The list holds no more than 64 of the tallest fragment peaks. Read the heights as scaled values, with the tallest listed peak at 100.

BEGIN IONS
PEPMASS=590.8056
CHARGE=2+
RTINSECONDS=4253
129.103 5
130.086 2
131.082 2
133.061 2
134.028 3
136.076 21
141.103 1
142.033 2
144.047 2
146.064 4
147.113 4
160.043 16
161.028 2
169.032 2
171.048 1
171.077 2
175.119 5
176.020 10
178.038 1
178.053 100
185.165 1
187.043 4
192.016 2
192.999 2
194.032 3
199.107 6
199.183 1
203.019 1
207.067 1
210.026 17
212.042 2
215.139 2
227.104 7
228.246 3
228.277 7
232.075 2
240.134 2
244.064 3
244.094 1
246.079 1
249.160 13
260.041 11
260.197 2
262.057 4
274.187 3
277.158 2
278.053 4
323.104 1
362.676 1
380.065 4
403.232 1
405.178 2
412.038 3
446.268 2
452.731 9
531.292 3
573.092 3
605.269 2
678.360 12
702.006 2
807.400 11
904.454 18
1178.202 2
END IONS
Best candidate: YLPEFQEVR
Match confidence: very strong
PTMs: none
Molecular formula: C55H81N13O16
Calculated mass: 1179.5924 Da
Intensity explained: 27%
Backbone bonds with an ion: 7 of 8
Precursor neutral mass: 1179.597 Da
Residues whose order the peaks leave open: Y1-L2
Peak identities: imm. Y = 136.076; y1+ = 175.119; a2+ = 249.160; y2+ = 274.187; b2+ = 277.158; y3+ = 403.232; int(EFQ) = 405.178; y7++ = 452.731; y4+ = 531.292; y5+ = 678.360; y6+ = 807.400; y7+ = 904.454

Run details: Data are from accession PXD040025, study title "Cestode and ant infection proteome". Sample from Temnothorax nylanderi. Haemolymph in ammonium bicarbonate, reduced (DTT), alkylated (iodoacetamide), LysC/trypsin digested, C18 StageTip; nanoLC 50 cm C18, 90 min gradient, Orbitrap Exploris 480 Top20 DDA with HCD. Digestion was done with trypsin. Fragmentation mode: HCD.